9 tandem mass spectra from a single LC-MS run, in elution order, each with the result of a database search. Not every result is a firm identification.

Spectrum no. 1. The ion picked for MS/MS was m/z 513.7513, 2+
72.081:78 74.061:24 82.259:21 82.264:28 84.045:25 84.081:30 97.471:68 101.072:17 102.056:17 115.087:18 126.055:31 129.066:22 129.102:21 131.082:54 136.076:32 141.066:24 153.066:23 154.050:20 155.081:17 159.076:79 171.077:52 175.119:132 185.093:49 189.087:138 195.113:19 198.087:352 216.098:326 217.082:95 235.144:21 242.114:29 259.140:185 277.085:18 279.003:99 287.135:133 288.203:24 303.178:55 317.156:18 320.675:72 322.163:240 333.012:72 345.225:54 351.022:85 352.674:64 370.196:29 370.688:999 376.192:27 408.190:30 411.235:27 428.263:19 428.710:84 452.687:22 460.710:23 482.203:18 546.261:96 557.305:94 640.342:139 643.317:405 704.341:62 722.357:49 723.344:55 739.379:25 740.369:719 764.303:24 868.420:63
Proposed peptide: ASGAPPGGQ(deam)QR (0.95)
Identified fragments: 84.045 -> immonium Q-NH3, 101.072 -> immonium Q, 129.066 -> internal GA, 131.082 -> a2, 141.066 -> b2-H2O, 155.081 -> internal PG, 159.076 -> b2, 175.119 -> y1, 195.113 -> internal PP, 198.087 -> b3-H2O, 216.098 -> b3, 259.140 -> a4, 287.135 -> b4, 303.178 -> y2, 322.163 -> y6 2+, 370.688 -> y7 2+, 546.261 -> y5, 643.317 -> y6, 723.344 -> y7-NH3, 740.369 -> y7, 868.420 -> y9

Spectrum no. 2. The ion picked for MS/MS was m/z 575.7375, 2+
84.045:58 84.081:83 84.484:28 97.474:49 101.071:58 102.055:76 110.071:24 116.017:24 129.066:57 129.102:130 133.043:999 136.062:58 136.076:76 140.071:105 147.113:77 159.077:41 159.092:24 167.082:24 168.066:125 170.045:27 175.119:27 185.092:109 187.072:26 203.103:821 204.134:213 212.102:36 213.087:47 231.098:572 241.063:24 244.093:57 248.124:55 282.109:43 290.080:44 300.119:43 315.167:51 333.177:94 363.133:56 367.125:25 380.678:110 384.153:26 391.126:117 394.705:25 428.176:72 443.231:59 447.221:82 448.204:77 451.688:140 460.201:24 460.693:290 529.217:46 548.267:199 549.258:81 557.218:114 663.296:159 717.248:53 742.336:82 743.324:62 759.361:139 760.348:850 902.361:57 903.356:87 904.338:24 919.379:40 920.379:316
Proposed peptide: TEC(cam)PN(deam)TNEGK (0.75) / TEC(cam)PNTN(deam)EGK (0.25)
Identified fragments (top candidate): 84.045 -> immonium E-H2O, 84.081 -> immonium K-NH3, 102.055 -> immonium E, 129.102 -> y1-H2O, 133.043 -> immonium C(cam), 147.113 -> y1, 159.077 -> internal EG-CO, 187.072 -> internal EG, 203.103 -> a2, 204.134 -> y2, 213.087 -> b2-H2O, 231.098 -> b2, 244.093 -> internal NE, 290.080 -> internal EC(cam), 315.167 -> y3-H2O, 333.177 -> y3, 363.133 -> a3, 380.678 -> y7 2+, 391.126 -> b3, 428.176 -> internal PN(deam)TN, 447.221 -> y4, 451.688 -> y8-H2O 2+, 460.693 -> y8 2+, 548.267 -> y5, 557.218 -> internal PN(deam)TNE, 663.296 -> y6, 742.336 -> y7-H2O, 743.324 -> y7-NH3, 760.348 -> y7, 902.361 -> y8-H2O, 903.356 -> y8-NH3, 920.379 -> y8

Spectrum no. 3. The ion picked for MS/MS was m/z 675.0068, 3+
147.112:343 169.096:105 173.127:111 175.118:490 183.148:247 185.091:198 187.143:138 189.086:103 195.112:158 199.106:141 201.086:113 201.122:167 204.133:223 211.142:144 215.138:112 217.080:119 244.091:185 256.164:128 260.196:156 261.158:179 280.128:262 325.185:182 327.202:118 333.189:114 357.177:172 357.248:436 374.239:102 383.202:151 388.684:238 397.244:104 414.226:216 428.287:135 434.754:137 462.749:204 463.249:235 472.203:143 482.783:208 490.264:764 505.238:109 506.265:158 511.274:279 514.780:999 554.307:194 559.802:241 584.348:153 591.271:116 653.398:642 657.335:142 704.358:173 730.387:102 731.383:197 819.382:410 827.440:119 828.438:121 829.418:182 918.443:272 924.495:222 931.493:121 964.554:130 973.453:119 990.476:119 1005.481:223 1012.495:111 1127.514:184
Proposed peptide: RK(cam)PDQTLDEDDPGAAPLK (0.20) / (cam)-RKPDQTLDEDDPGAAPLK (0.15)
Identified fragments (top candidate): 147.112 -> y1, 260.196 -> y2, 327.202 -> y7 2+, 357.248 -> y3, 383.202 -> b6-H2O 2+, 428.287 -> y4, 506.265 -> b8 2+, 554.307 -> b4, 653.398 -> y7, 1012.495 -> y10, 1127.514 -> y11

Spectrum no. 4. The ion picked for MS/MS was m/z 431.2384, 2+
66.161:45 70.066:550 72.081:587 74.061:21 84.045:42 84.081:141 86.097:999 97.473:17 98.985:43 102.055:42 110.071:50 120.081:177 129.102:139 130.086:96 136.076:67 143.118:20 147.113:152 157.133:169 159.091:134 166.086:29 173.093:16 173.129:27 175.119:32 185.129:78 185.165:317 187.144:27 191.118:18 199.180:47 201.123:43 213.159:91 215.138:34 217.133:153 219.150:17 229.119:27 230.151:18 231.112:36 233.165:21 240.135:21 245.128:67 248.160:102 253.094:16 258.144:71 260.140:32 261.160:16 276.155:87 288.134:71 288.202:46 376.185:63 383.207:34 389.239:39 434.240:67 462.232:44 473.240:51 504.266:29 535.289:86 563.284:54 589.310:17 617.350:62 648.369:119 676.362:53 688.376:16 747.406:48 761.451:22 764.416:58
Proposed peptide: PFLDIQ(deam)K (0.95)
Identified fragments: 70.066 -> immonium P, 84.081 -> immonium K-NH3, 86.097 -> immonium L/I, 120.081 -> immonium F, 129.102 -> y1-H2O, 130.086 -> y1-NH3, 147.113 -> y1, 201.123 -> internal LD-CO, 217.133 -> a2, 229.119 -> internal LD, 233.165 -> internal FL-CO, 245.128 -> b2, 258.144 -> y2-H2O, 261.160 -> internal FL, 276.155 -> y2, 376.185 -> internal FLD, 389.239 -> y3, 473.240 -> b4, 504.266 -> y4, 617.350 -> y5, 764.416 -> y6

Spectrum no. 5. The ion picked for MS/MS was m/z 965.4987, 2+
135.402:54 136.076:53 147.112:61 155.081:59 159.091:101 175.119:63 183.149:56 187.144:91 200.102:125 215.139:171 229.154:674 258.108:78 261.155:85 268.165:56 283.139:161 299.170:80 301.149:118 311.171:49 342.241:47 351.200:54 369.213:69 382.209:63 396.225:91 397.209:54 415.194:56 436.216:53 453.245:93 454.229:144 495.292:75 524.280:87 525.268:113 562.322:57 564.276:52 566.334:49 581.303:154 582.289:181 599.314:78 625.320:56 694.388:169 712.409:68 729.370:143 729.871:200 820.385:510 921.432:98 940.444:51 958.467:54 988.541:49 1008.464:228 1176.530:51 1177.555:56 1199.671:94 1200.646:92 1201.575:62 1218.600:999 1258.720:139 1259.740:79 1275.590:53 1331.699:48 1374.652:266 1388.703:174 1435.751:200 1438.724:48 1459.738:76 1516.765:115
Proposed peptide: unassigned

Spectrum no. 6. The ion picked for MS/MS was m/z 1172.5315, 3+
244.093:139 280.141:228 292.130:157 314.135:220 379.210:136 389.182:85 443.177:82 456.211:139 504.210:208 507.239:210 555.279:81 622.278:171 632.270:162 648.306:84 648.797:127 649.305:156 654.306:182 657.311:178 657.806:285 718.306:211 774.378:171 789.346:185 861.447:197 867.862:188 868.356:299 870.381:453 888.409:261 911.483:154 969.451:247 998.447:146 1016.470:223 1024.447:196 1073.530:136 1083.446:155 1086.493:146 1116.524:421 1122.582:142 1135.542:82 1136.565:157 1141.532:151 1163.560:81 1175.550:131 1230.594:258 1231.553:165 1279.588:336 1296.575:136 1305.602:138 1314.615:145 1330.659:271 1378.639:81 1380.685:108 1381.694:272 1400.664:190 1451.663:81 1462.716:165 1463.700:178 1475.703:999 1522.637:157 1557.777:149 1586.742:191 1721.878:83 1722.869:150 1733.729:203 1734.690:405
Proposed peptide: AFDPDTAAVQPYQDQ(deam)TYQPVYFVSESFSDAK (0.25) / AFDPDTAAVQPYQDQTYQPVYFVSESFSDAK isolated at M+1 (0.25) / AFDPDTAAVQPYQ(deam)DQTYQPVYFVSESFSDAK (0.25) / AFDPDTAAVQPYQDQTYQ(deam)PVYFVSESFSDAK (0.10)
Identified fragments (top candidate): 314.135 -> internal PDT, 389.182 -> internal QPY, 456.211 -> internal PDTAA, 504.210 -> internal PYQD, 555.279 -> internal PDTAAV, 654.306 -> y6, 718.306 -> b7, 789.346 -> b8, 870.381 -> y8, 888.409 -> b9, 969.451 -> y9, 998.447 -> b10-H2O, 1016.470 -> b10, 1116.524 -> y10, 1279.588 -> y11, 1305.602 -> y22-H2O 2+, 1378.639 -> y12, 1475.703 -> y13, 1586.742 -> y14-NH3

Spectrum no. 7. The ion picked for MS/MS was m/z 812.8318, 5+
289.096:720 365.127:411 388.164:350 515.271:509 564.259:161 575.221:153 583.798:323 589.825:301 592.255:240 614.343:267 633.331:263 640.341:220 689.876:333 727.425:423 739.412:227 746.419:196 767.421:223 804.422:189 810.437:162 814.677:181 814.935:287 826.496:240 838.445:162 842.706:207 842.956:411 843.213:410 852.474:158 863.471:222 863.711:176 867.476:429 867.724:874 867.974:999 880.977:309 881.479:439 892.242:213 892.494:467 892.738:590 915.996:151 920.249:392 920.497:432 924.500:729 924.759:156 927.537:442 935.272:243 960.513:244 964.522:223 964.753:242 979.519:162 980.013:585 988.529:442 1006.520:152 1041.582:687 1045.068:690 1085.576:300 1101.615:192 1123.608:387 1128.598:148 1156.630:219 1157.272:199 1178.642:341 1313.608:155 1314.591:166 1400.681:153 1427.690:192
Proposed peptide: GFC(cam)QVVISSNLRDGVSHLIQSGGLGGLQHNTVLVGWPR isolated at M+2 (0.85)
Identified fragments: 365.127 -> b3, 388.164 -> internal C(cam)QV, 515.271 -> y4, 564.259 -> a5, 575.221 -> b5-NH3, 589.825 -> y10 2+, 592.255 -> b5, 614.343 -> y5, 727.425 -> y6, 767.421 -> y14 2+, 826.496 -> y7, 852.474 -> y16 2+, 880.977 -> y17 2+, 881.479 -> y17 2+ M+1, 915.996 -> y18-NH3 2+, 924.500 -> y18 2+, 927.537 -> y8, 979.519 -> y19-H2O 2+, 980.013 -> y19-NH3 2+, 988.529 -> y19 2+, 1006.520 -> b29 3+, 1041.582 -> y9, 1045.068 -> y20 2+, 1085.576 -> y31 3+, 1101.615 -> y21 2+, 1178.642 -> y10

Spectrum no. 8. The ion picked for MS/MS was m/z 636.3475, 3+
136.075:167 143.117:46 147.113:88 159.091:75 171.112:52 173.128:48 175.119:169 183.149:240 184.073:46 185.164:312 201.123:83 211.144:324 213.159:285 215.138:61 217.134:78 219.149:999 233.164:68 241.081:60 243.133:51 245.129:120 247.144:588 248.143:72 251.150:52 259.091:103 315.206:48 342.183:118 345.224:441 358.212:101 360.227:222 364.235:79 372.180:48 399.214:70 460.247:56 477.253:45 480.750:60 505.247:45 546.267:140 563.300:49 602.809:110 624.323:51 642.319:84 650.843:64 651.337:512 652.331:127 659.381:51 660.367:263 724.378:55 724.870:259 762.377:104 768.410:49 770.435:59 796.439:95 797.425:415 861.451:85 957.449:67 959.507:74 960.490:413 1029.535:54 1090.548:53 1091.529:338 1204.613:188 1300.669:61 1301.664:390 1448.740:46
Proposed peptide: FVLVFPLMYHSLN(deam)GIR (0.99)
Identified fragments: 136.075 -> immonium Y, 143.117 -> internal GI-CO, 171.112 -> internal GI, 173.128 -> internal SL-CO, 175.119 -> y1, 183.149 -> internal PL-CO, 185.164 -> internal VL-CO, 201.123 -> internal SL, 211.144 -> internal PL, 213.159 -> internal VL, 217.134 -> internal FP-CO, 219.149 -> a2, 245.129 -> internal FP, 247.144 -> b2, 342.183 -> internal PLM, 345.224 -> y3, 358.212 -> internal FPL, 360.227 -> b3, 399.214 -> y7 2+, 460.247 -> y4, 480.750 -> y8 2+, 505.247 -> internal PLMY, 546.267 -> y9 2+, 602.809 -> y10 2+, 651.337 -> y11 2+, 660.367 -> y6, 724.870 -> y12 2+, 797.425 -> y7, 960.490 -> y8, 1091.529 -> y9, 1204.613 -> y10, 1301.664 -> y11, 1448.740 -> y12

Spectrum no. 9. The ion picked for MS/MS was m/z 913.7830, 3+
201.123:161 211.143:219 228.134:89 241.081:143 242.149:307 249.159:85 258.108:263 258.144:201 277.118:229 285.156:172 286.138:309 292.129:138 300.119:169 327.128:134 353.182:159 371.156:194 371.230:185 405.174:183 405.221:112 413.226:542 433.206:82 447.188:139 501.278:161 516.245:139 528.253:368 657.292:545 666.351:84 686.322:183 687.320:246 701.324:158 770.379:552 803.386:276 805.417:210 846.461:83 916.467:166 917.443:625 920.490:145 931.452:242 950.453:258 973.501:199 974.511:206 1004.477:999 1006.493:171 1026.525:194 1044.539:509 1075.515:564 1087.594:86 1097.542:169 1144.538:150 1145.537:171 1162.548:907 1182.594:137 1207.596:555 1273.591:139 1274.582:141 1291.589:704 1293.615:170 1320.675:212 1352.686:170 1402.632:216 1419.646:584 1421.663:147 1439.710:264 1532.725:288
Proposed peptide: INGIFEQ(deam)LGAYIQESASFLEDTHR (0.35) / IN(deam)GIFEQLGAYIQESASFLEDTHR (0.35)
Identified fragments (top candidate): 228.134 -> b2, 242.149 -> internal IQ, 258.108 -> internal QE, 277.118 -> internal FE, 285.156 -> b3, 292.129 -> internal GAY, 413.226 -> y3, 528.253 -> y4, 657.292 -> y5, 701.324 -> y12-H2O 2+, 770.379 -> y6, 803.386 -> b7, 916.467 -> b8, 917.443 -> y7, 973.501 -> b9, 974.511 -> b9 M+1, 1004.477 -> y8, 1026.525 -> b10-H2O, 1044.539 -> b10, 1075.515 -> y9, 1144.538 -> y10-H2O, 1145.537 -> y10-NH3, 1162.548 -> y10, 1207.596 -> b11, 1273.591 -> y11-H2O, 1274.582 -> y11-NH3, 1291.589 -> y11, 1320.675 -> b12, 1402.632 -> y12-NH3, 1419.646 -> y12, 1532.725 -> y13

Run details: Species sampled: Mus musculus. Conditions of this sample: genotype: wild type. Protein cleavage by trypsin. MS instrument: Q Exactive Plus | fragmentation: HCD.